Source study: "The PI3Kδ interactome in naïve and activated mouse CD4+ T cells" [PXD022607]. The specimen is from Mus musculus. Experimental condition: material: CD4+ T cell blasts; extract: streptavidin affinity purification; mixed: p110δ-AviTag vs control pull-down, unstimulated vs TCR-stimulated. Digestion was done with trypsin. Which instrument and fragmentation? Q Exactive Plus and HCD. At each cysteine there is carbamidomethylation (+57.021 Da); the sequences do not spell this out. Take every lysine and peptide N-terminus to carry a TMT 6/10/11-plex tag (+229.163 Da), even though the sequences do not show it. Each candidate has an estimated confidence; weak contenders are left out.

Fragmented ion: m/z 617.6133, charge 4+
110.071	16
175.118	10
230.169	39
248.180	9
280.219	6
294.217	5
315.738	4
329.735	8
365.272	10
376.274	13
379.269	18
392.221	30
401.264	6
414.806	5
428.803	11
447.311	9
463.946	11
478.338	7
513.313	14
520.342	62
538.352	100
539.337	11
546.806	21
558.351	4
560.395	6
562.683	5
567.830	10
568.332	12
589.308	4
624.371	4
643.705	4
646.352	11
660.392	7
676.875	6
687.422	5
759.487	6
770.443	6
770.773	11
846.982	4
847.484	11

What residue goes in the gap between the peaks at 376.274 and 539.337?
The gap equals 163.063 and corresponds to tyrosine (Y), which has a residue mass of 163.063.

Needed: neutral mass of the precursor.
2466.424 Da, found by subtracting 1.00728 from the m/z and multiplying the difference by 4.

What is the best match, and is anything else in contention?
  KAVVVCPKDEDYK, 99%

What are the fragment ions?
230.169	whole tag
294.217	b1++
329.735	b2++
376.274	y1
379.269	b3++
428.803	b4++
478.338	b5++
539.337	y2
558.351	b6++
643.705	b11+++
676.875	y7++